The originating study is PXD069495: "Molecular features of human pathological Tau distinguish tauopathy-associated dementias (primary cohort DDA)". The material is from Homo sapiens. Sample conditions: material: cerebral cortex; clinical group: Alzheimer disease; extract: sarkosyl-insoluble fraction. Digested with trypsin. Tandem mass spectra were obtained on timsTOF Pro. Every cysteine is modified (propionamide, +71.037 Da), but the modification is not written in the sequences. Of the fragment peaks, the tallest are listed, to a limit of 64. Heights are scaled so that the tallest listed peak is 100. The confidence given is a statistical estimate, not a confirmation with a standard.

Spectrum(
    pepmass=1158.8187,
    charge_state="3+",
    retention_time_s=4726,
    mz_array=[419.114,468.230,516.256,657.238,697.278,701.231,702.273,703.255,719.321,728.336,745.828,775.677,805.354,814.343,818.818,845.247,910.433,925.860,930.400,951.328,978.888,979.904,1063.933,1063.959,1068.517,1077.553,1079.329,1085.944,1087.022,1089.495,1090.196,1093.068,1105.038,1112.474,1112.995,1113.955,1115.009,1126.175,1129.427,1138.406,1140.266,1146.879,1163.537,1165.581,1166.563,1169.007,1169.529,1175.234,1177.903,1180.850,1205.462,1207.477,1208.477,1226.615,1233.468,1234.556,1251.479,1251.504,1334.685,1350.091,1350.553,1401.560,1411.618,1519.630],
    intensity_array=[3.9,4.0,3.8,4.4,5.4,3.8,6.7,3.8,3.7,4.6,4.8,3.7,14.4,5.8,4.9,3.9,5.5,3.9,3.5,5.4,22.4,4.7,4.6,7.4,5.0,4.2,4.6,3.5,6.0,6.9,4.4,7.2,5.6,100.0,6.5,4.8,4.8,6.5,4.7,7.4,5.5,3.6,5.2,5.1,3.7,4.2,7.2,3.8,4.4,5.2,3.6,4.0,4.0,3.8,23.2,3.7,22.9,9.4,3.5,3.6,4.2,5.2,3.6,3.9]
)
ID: not identified